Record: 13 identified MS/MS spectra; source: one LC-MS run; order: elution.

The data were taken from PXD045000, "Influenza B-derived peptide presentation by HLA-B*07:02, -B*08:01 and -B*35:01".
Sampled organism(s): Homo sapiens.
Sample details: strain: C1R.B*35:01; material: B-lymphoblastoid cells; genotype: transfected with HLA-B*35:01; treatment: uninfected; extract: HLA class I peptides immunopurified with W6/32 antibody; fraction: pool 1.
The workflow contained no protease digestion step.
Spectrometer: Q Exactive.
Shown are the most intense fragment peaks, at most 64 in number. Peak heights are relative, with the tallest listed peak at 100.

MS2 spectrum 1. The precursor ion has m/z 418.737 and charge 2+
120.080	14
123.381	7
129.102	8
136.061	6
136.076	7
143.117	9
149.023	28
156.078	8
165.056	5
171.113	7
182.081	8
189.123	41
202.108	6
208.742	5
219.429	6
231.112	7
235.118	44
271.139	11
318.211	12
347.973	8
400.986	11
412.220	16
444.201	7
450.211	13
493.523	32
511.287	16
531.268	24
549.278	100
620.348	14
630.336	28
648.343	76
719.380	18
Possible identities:
* HPSGAVVAV (99%)
Ions assigned: 189.12 y2, 235.12 b2, 450.21 b5, 549.28 b6, 648.34 b7, 719.38 b8, 171.11 y2-H2O, 531.27 b6-H2O, 630.34 b7-H2O, 620.35 a7, 412.22 internal-PSGAV, 511.29 internal-PSGAVV

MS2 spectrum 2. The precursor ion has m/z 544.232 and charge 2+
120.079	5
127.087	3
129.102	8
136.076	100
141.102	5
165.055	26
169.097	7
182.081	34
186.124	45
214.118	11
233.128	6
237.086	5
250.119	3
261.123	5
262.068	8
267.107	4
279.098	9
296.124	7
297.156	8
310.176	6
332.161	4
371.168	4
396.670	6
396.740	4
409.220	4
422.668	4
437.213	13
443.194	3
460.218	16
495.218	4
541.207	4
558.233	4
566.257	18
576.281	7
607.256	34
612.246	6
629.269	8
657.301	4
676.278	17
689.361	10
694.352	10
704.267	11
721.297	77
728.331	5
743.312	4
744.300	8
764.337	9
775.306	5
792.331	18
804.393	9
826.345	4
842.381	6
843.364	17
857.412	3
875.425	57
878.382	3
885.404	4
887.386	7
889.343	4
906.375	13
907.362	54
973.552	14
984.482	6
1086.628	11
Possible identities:
* YPAQM[+15.9949]NANY (98%)
Ions assigned: 182.08 y1, 296.12 y2, 261.12 b2, 332.16 b3, 460.22 b4, 607.26 b5, 721.30 b6, 792.33 b7, 906.38 b8, 279.10 y2-NH3, 907.36 y8-NH3, 443.19 b4-NH3, 657.30 b6-CH4SO, 704.27 b6-NH3, 728.33 b7-CH4SO, 775.31 b7-NH3, 842.38 b8-CH4SO, 889.34 b8-NH3, 233.13 a2, 764.34 a7, 878.38 a8, 141.10 internal-PA-CO, 169.10 internal-PA, 297.16 internal-PAQ, 558.23 internal-PAQM[+15.9949]N, 629.27 internal-PAQM[+15.9949]NA, 136.08 Imm-Y
Apparently also in the isolation window: NVADLHEKY [z=2] - 214.12 b2, 310.18 y2, 576.28 y4, 689.36 y5, 804.39 y6, 875.43 y7

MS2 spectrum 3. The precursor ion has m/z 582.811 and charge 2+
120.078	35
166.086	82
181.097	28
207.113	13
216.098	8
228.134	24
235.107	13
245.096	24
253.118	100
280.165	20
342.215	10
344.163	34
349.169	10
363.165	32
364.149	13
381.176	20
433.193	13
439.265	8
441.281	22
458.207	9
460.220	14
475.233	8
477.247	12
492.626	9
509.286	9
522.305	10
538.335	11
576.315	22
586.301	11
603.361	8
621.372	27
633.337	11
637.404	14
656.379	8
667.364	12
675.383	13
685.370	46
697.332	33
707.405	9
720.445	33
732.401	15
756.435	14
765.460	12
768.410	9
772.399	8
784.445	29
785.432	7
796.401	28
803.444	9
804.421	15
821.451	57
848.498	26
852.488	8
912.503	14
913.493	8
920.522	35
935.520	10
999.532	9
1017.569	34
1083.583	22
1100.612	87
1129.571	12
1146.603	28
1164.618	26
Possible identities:
* M[+15.9949]PVNKVVQSF (99%)
Ions assigned: 166.09 y1, 253.12 y2, 381.18 y3, 707.41 y6, 821.45 y7, 920.52 y8, 1017.57 y9, 509.29 y9^2+, 245.10 b2, 344.16 b3, 458.21 b4, 586.30 b5, 685.37 b6, 784.45 b7, 912.50 b8, 999.53 b9, 235.11 y2-H2O, 363.17 y3-H2O, 364.15 y3-NH3, 803.44 y7-H2O, 804.42 y7-NH3, 181.10 b2-CH4SO, 280.17 b3-CH4SO, 522.31 b5-CH4SO, 621.37 b6-CH4SO, 667.36 b6-H2O, 848.50 b8-CH4SO, 216.10 internal-QS, 228.13 internal-VQ, 342.22 internal-VNK, 439.27 internal-PVNK, 441.28 internal-VNKV, 538.34 internal-PVNKV, 637.40 internal-PVNKVV, 120.08 Imm-F

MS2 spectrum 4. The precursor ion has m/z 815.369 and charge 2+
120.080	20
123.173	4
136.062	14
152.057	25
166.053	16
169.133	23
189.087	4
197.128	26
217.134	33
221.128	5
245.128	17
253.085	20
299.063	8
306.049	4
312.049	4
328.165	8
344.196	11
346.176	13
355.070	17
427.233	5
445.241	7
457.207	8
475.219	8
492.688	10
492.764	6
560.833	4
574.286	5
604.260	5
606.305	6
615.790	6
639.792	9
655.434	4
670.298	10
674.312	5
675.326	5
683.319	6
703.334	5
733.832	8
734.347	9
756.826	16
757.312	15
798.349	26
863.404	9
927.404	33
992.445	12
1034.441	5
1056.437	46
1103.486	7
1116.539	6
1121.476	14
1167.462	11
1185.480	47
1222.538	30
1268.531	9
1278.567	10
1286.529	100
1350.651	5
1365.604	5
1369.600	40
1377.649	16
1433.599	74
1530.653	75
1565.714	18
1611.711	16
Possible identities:
* VPFTEEEQRNFSM[+15.9949] (99%)
Ions assigned: 166.05 y1, 253.09 y2, 670.30 y5, 798.35 y6, 927.40 y7, 1056.44 y8, 1185.48 y9, 1286.53 y10, 1433.60 y11, 1530.65 y12, 197.13 b2, 344.20 b3, 445.24 b4, 574.29 b5, 703.33 b6, 1116.54 b9, 615.79 b10^2+, 1377.65 b11, 189.09 y2-CH4SO, 863.40 y7-CH4SO, 992.45 y8-CH4SO, 1167.46 y9-H2O, 1222.54 y10-CH4SO, 1268.53 y10-H2O, 1369.60 y11-CH4SO, 756.83 y12-H2O^2+, 757.31 y12-NH3^2+, 427.23 b4-H2O, 169.13 a2, 217.13 internal-PF-CO, 245.13 internal-PF, 328.17 internal-PFT-H2O, 346.18 internal-PFT, 475.22 internal-PFTE, 604.26 internal-PFTEE, 120.08 Imm-F

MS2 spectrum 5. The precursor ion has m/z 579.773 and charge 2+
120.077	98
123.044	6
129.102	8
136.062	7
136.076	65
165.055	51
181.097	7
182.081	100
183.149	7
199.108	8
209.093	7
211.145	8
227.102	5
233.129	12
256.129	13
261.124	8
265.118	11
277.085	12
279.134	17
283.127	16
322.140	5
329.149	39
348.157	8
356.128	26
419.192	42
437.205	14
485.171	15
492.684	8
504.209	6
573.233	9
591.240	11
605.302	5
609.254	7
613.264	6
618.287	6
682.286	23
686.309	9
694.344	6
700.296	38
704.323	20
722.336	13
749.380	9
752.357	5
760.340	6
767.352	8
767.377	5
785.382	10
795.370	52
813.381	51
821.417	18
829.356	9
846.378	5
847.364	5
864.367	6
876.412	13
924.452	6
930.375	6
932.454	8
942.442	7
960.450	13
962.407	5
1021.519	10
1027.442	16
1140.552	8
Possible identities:
* IPYSSSSPGTY (90%)
Ions assigned: 182.08 y1, 283.13 y2, 437.21 y4, 211.15 b2, 722.34 b7, 876.41 b9, 265.12 y2-H2O, 322.14 y3-H2O, 419.19 y4-H2O, 930.38 y9-H2O, 1027.44 y10-H2O, 704.32 b7-H2O, 183.15 a2, 694.34 a7, 256.13 internal-PGT, 348.16 internal-PYS, 609.25 internal-PYSSSS, 136.08 Imm-Y

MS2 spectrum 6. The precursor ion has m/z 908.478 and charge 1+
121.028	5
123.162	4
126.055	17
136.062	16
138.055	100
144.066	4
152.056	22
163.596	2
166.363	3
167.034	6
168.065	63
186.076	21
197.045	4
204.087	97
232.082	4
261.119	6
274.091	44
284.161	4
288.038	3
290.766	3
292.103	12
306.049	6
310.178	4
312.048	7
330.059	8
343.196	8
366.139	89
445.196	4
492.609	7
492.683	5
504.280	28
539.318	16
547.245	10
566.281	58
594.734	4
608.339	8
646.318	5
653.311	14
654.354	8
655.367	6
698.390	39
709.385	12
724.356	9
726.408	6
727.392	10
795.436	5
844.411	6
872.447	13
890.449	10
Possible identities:
* IAASPVSTY (99%)
Ions assigned: 566.28 y5, 653.31 y6, 724.36 y7, 343.20 b4, 539.32 b6, 727.39 b8, 608.34 b7-H2O, 709.39 b8-H2O, 890.45 precursor-H2O

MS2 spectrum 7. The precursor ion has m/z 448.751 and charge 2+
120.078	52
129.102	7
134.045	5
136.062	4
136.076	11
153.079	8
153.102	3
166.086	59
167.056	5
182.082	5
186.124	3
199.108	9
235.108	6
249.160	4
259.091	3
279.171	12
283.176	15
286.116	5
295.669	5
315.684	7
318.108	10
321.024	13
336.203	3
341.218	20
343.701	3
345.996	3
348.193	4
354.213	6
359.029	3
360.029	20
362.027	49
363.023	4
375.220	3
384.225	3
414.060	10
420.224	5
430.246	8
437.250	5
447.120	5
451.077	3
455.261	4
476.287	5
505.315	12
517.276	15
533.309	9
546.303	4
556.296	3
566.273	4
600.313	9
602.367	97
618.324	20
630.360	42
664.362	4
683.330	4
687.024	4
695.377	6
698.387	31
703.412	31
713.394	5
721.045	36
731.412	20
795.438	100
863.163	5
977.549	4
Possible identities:
* TPGKAYLF (99%)
Ions assigned: 166.09 y1, 279.17 y2, 698.39 y6, 795.44 y7, 199.11 b2, 384.23 b4, 455.26 b5, 618.32 b6, 731.41 b7, 437.25 b5-H2O, 600.31 b6-H2O, 713.39 b7-H2O, 703.41 a7, 283.18 internal-PGK, 348.19 internal-AYL, 354.21 internal-PGKA, 420.22 internal-GKAY, 476.29 internal-KAYL, 517.28 internal-PGKAY, 630.36 internal-PGKAYL, 136.08 Imm-Y

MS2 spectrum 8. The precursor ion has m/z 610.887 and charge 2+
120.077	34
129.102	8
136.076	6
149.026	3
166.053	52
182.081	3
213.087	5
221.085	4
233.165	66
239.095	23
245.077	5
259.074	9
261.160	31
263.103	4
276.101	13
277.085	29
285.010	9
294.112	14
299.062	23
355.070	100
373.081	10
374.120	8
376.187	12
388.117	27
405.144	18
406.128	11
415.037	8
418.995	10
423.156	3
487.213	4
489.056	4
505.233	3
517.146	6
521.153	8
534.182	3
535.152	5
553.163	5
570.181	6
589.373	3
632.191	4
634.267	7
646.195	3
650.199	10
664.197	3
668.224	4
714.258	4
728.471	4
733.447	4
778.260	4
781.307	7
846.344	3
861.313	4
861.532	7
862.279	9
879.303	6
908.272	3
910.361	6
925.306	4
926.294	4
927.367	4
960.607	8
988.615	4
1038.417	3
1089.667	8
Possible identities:
* IFVKTLTGKTI (99%)
Ions assigned: 733.45 y7, 861.53 y8, 960.61 y9, 261.16 b2, 589.37 b5, 988.62 b9, 1089.67 b10, 233.17 a2

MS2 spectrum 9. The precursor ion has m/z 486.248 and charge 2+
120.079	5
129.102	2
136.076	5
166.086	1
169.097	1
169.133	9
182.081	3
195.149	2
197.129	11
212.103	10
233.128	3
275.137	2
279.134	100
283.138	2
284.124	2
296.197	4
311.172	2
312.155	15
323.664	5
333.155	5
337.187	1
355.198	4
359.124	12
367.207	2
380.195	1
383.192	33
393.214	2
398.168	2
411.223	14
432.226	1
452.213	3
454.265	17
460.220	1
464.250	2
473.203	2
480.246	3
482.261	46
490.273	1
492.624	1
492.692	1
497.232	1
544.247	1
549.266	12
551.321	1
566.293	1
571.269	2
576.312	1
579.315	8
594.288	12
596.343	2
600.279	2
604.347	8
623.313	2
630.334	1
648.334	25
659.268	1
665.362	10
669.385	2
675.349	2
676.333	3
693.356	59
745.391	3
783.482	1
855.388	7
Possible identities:
* VPVDAPNPY (98%)
Ions assigned: 182.08 y1, 279.13 y2, 197.13 b2, 296.20 b3, 411.22 b4, 482.26 b5, 579.32 b6, 693.36 b7, 473.20 y4-NH3, 659.27 y6-NH3, 855.39 y8-NH3, 393.21 b4-H2O, 464.25 b5-H2O, 675.35 b7-H2O, 676.33 b7-NH3, 169.13 a2, 454.27 a5, 551.32 a6, 665.36 a7, 169.10 internal-AP, 212.10 internal-PN, 283.14 internal-APN, 284.12 internal-DAP, 312.16 internal-PVD, 380.20 internal-APNP, 383.19 internal-PVDA, 398.17 internal-DAPN, 480.25 internal-PVDAP, 594.29 internal-PVDAPN, 136.08 Imm-Y

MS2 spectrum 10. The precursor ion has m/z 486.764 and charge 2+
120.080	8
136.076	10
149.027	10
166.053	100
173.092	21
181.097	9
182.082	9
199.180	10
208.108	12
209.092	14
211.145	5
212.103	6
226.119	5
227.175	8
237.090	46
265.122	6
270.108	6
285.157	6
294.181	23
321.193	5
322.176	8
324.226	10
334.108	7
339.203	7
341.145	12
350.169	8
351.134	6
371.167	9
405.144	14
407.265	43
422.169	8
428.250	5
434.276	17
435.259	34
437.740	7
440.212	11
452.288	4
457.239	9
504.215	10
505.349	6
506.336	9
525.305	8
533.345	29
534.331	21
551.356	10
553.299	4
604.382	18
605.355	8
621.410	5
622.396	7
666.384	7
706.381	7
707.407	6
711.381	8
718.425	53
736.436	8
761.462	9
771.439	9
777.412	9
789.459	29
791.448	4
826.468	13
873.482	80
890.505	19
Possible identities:
* QPLLVANAM[+15.9949] (99%)
Ions assigned: 166.05 y1, 237.09 y2, 351.13 y3, 422.17 y4, 226.12 b2, 339.20 b3, 452.29 b4, 551.36 b5, 622.40 b6, 736.44 b7, 173.09 y2-CH4SO, 334.11 y3-NH3, 405.14 y4-NH3, 457.24 y5-CH4SO, 504.22 y5-NH3, 208.11 b2-H2O, 209.09 b2-NH3, 321.19 b3-H2O, 322.18 b3-NH3, 434.28 b4-H2O, 435.26 b4-NH3, 533.35 b5-H2O, 534.33 b5-NH3, 604.38 b6-H2O, 718.43 b7-H2O, 789.46 b8-H2O, 199.18 internal-LL-CO, 211.15 internal-PL, 227.18 internal-LL, 285.16 internal-VAN, 324.23 internal-PLL

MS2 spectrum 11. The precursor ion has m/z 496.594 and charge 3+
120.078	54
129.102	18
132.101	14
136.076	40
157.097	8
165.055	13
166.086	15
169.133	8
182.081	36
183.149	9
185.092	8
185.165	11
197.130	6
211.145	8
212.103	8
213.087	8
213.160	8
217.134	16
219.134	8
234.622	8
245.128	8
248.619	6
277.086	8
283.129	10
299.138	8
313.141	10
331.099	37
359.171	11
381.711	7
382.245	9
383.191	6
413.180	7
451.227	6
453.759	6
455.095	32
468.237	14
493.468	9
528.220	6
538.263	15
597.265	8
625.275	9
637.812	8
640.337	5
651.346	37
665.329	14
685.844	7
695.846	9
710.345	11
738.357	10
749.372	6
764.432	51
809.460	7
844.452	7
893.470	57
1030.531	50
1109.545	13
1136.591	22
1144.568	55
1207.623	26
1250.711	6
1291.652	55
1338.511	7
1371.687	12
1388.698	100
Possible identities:
* VPFNHEILREAY (99%)
Ions assigned: 182.08 y1, 538.26 y4, 651.35 y5, 764.43 y6, 893.47 y7, 1030.53 y8, 1144.57 y9, 1291.65 y10, 1388.70 y11, 197.13 b2, 637.81 y10-NH3^2+, 685.84 y11-H2O^2+, 169.13 a2, 217.13 internal-PF-CO, 245.13 internal-PF, 359.17 internal-PFN, 528.22 internal-FNHE, 625.28 internal-PFNHE, 738.36 internal-PFNHEI, 136.08 Imm-Y

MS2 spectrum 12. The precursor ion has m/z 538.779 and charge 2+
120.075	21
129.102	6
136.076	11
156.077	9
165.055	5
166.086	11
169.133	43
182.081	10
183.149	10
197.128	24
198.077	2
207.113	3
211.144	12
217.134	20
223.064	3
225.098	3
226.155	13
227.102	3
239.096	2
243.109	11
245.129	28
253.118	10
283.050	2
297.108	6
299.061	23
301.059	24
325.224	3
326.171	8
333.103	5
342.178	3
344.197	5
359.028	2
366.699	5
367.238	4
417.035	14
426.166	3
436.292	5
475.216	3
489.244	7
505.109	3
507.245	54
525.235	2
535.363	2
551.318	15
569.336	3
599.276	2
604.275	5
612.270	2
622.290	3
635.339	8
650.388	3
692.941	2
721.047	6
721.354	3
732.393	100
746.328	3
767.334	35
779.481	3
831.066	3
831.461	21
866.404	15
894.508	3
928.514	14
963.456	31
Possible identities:
* IPVYDFVSH (99%)
Ions assigned: 156.08 y1, 243.11 y2, 342.18 y3, 489.24 y4, 245.13 y4^2+, 604.28 y5, 767.33 y6, 866.40 y7, 963.46 y8, 211.14 b2, 225.10 y2-H2O, 183.15 a2, 426.17 internal-YDF, 475.22 internal-PVYD, 525.24 internal-VYDF, 622.29 internal-PVYDF, 721.35 internal-PVYDFV, 136.08 Imm-Y
Apparently also in the isolation window: FPVPKPIDY [z=2] - 182.08 y1, 297.11 y2, 344.20 b3, 507.25 y4, 635.34 y5, 732.39 y6, 779.48 b7, 831.46 y7, 894.51 b8, 928.51 y8

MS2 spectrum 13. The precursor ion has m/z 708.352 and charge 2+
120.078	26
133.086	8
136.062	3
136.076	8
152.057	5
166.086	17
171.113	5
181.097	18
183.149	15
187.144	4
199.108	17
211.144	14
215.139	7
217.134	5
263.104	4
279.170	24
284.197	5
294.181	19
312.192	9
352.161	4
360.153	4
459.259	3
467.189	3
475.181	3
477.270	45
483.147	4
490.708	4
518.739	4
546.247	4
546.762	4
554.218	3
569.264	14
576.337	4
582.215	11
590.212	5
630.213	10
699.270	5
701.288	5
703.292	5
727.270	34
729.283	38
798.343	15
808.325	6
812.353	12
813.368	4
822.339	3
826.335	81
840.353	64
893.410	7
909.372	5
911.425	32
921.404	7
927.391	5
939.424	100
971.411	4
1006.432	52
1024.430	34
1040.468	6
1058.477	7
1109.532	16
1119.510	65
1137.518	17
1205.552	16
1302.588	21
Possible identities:
* LPFDDDHVPTLF (99%)
Ions assigned: 166.09 y1, 279.17 y2, 477.27 y4, 576.34 y5, 1058.48 y9, 1205.55 y10, 1302.59 y11, 211.14 b2, 703.29 b6, 840.35 b7, 939.42 b8, 518.74 b9^2+, 1137.52 b10, 569.26 b10^2+, 459.26 y4-H2O, 1040.47 y9-H2O, 822.34 b7-H2O, 921.40 b8-H2O, 1119.51 b10-H2O, 183.15 a2, 812.35 a7, 911.43 a8, 1109.53 a10, 171.11 internal-PT-CO, 181.10 internal-PT-H2O, 187.14 internal-TL-CO, 199.11 internal-PT, 215.14 internal-TL, 263.10 internal-FD, 294.18 internal-PTL-H2O, 312.19 internal-PTL, 352.16 internal-DHV, 360.15 internal-PFD, 467.19 internal-DDHV, 475.18 internal-PFDD, 483.15 internal-DDDH, 590.21 internal-PFDDD, 727.27 internal-PFDDDH